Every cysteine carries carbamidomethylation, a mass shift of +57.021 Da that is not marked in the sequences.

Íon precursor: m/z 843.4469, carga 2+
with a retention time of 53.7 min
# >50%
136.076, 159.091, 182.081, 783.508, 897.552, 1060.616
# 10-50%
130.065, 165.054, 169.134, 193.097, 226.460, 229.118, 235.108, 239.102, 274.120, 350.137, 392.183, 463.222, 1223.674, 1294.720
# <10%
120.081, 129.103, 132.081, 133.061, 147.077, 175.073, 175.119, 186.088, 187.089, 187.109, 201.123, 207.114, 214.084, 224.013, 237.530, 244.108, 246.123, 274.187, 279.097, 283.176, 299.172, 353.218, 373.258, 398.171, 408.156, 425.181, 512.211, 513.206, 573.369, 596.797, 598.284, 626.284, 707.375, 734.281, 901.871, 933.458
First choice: LDYAYYNPLSLVVR, 99%
Mass error: -1.9 ppm; Explained intensity: 56%; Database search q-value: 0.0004; Order not fixed by the main ion series: L1-D2, P8-L9, S10-L11
Peak annotations:
mz,ion
136.076,Imm-Y
1060.616,y9
783.508,y7
897.552,y8
1223.674,y10
392.183,b3
1294.720,y11
463.222,b4
350.137,internal DYA
235.108,internal YA
229.118,b2
201.123,a2
373.258,y3
573.369,y5
175.119,y1
626.284,b5
398.171,internal YAY
598.284,a5
512.211,internal AYYN
207.114,internal YA-CO
279.097,internal DY
274.187,y2

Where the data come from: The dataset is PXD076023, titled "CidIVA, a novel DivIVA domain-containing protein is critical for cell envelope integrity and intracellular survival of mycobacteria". Recorded for this sample: organism: Mycobacterium smegmatis; material: cell lysate immunoprecipitate; treatment: anti-FLAG pull-down; time: 12 h growth. Proteins were subjected to digestion with trypsin. Spectra were recorded on orbitrap using HCD fragmentation.